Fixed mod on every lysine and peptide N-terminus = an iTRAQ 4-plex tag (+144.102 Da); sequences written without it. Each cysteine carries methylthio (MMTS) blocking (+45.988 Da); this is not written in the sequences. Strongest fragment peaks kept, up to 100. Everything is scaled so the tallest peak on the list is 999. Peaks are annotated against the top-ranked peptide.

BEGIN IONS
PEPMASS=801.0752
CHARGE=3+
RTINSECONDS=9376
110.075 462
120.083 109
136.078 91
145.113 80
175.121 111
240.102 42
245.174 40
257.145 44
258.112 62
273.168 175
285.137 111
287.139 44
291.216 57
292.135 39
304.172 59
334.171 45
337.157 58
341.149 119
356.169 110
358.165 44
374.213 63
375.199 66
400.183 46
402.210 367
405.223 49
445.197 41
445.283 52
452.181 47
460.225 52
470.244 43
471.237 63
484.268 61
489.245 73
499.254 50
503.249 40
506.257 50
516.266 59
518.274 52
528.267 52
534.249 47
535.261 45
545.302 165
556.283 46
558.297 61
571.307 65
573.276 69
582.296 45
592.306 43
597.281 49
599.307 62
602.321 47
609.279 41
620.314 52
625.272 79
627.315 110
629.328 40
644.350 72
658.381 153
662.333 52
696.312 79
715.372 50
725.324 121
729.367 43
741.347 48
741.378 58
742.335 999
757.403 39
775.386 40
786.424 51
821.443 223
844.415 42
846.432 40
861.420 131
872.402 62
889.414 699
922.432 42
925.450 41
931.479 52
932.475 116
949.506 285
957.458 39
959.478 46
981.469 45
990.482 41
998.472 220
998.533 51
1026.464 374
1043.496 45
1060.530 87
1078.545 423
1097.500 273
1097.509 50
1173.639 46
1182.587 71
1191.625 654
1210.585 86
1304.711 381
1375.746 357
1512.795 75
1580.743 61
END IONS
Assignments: 175.121 y1+ | 375.199 y3+ | 545.302 y5+ | 658.381 y6+ | 821.443 y7+ | 949.506 y8+ | 1078.545 y9+ | 1191.625 y10+ | 1304.711 y11+ | 1375.746 y12+ | 1512.795 y13+ | 273.168 b1+ | 402.210 b2+ | 499.254 b3+ | 627.315 b4+ | 742.335 b5+ | 889.414 b6+ | 1026.464 b7+ | 1097.509 b8+ | 1210.585 b9+ | 662.333 b10++ | 1580.743 b12+ | 957.458 b15++ | 287.139 y2-NH3+ | 358.165 y3-NH3+ | 528.267 y5-NH3+ | 931.479 y8-H2O+ | 932.475 y8-NH3+ | 1060.530 y9-H2O+ | 1173.639 y10-H2O+ | 644.350 y11-NH3++ | 725.324 b5-NH3+ | 872.402 b6-NH3+ | 597.281 b9-NH3++ | 245.174 a1+ | 374.213 a2+ | 861.420 a6+ | 998.472 a7+ | 1182.587 a9+ | 334.171 int. YLG | 356.169 int. FHA | 534.249 int. LEQY | 625.272 int. PQDFH | 120.083 Imm-F | 136.078 Imm-Y
Top hit: QEPQDFHAILEQYLGLAER - almost certain, 99%
Chemical formula: C105[13C]3H165N28[15N]O33
Calculated monoisotopic mass: 2400.2196 Da
Mass error: -6.6 ppm
Matched intensity: 68%
Cleavages seen: 17 of 18
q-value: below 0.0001
Protein: Adenylosuccinate synthetase (purA, B7JBZ1)
Taxon: Acidithiobacillus ferrooxidans
Neutral mass: 2400.204 Da
Residues the ladder does not order: A17-E18

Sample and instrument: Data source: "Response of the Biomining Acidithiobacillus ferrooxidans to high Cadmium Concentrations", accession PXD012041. The biological material was derived from Acidithiobacillus ferrooxidans ATCC 53993. Proteins were digested with trypsin. Instrument: TripleTOF 5600.